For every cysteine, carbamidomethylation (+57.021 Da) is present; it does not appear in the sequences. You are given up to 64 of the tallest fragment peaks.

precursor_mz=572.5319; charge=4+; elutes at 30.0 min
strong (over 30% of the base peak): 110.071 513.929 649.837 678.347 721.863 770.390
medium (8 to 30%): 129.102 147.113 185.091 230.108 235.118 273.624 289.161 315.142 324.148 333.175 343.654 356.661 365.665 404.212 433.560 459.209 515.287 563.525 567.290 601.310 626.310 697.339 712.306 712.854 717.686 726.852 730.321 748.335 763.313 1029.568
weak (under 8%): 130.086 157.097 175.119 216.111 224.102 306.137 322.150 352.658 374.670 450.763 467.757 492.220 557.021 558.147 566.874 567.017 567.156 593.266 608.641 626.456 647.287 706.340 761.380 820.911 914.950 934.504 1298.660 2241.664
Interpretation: HPSHSTTPSGPGDEVARGIAGEK (99%)
Mods: none; Calculated mass: 2286.0989 Da; Intensity explained: 74%; Cleavages seen: 15 of 22
Matched peaks: 110.07 = immonium H; 129.10 = y1-18; 130.09 = y1-17; 147.11 = y1; 157.10 = int(PS-28); 185.09 = int(PS); 230.11 = b4^2; 235.12 = b2; 273.62 = b5^2; 315.14 = b6-18^2; 322.15 = b3; 324.15 = b6^2; 333.18 = y3; 365.67 = b7-18^2; 374.67 = b7^2; 404.21 = y4; 433.56 = y13^3; 450.76 = y9^2; 459.21 = b4; 513.93 = y16^3; 515.29 = y10^2; 601.31 = y12^2; 647.29 = b6; 649.84 = y13^2; 678.35 = y14^2; 712.85 = y15-18^2; 721.86 = y15^2; 730.32 = b7-18; 748.34 = b7; 761.38 = y16-18^2; 770.39 = y16^2; 820.91 = y17^2; 914.95 = y19^2; 1029.57 = y10; 1298.66 = y13

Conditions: Taxon: Homo sapiens. Digested with trypsin. Fragmentation used: HCD.